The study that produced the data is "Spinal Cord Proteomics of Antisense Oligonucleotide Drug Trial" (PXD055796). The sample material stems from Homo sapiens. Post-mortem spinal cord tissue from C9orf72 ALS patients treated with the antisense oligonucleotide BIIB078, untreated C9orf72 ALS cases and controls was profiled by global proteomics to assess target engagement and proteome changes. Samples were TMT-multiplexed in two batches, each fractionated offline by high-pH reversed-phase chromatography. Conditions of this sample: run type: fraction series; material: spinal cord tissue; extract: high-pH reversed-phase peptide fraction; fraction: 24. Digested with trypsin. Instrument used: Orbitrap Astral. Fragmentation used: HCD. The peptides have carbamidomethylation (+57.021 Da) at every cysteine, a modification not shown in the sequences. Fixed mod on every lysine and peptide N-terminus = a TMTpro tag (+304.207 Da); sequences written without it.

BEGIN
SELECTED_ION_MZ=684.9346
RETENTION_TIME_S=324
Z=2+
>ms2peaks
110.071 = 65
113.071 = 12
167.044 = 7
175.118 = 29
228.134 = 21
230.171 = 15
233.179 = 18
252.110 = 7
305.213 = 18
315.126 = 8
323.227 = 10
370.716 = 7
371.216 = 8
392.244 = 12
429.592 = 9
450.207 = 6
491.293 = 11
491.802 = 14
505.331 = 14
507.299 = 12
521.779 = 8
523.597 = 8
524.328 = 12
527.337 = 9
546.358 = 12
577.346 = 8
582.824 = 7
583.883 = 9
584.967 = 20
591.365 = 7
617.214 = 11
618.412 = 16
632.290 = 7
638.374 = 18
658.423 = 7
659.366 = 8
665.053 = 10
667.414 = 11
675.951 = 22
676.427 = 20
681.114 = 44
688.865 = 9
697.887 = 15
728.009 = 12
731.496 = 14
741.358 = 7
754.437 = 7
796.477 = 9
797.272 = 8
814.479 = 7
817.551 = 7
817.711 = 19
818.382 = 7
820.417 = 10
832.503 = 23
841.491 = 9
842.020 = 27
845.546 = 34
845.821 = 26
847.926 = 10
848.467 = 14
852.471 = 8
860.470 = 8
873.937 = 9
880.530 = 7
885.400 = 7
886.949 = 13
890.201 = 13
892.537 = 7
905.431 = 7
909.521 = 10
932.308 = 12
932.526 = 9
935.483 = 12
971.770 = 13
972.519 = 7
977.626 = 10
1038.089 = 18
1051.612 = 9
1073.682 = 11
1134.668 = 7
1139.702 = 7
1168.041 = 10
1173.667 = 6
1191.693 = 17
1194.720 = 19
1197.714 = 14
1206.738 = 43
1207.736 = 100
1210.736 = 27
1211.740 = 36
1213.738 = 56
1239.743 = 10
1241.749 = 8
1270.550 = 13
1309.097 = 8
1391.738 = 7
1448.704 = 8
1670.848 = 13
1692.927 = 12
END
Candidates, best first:
  SIILNHVIR: near certain, 99%
Mods: only the fixed ones
Calculated mass: 1367.8574 Da
Error: -2.0 ppm
Explained intensity: 20%
Measured neutral mass: 1367.855 Da
Matched peaks: {"110.071": "immonium H", "845.546": "b5+", "175.118": "y1+", "676.427": "prec-NH3++", "638.374": "y5+", "305.213": "whole tag", "618.412": "b3+", "505.331": "b2+", "731.496": "b4+", "491.802": "b6++", "524.328": "y4+", "507.299": "y4-NH3+", "392.244": "b1+", "977.626": "y8+"}